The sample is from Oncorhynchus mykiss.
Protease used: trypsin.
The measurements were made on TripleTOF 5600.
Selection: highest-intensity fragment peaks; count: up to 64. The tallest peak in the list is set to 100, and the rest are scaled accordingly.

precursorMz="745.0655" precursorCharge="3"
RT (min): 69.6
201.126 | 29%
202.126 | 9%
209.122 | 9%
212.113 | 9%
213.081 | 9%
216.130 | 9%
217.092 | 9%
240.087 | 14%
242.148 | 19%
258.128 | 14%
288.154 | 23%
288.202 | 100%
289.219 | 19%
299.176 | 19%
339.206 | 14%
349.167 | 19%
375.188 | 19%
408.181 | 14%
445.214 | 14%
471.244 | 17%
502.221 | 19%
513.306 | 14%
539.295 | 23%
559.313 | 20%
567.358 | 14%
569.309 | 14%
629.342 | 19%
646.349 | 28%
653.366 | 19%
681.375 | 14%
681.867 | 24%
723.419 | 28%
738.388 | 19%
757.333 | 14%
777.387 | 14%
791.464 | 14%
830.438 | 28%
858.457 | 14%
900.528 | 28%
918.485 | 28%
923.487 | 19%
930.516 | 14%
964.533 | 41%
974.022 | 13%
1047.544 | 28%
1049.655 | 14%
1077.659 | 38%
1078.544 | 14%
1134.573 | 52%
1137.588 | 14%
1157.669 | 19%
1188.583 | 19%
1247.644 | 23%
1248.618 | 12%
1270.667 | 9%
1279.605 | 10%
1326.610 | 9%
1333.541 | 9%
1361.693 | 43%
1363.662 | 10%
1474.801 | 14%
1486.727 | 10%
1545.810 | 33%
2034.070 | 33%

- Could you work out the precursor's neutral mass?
  2232.175 Da, where the mass equals 3 times (m/z − 1.00728).

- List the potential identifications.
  {"SLSSSLIAINISEGAHHLDLR": "99%"}

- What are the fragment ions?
  y2 (288.202) | y5 (653.366) | y8 (918.485) | y9 (1047.544) | y10 (1134.573) | y11 (1247.644) | y12 (1361.693) | y13 (1474.801) | y14 (1545.810) | b2 (201.126) | b3 (288.154) | b4 (375.188) | y18-H2O^2+ (964.533) | b2 iso1 (202.126)

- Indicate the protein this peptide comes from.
  Dipeptidyl-peptidase 7 (A0A8C7QI10), residues 441 to 461; the same sequence is also encoded elsewhere (other genes: 3).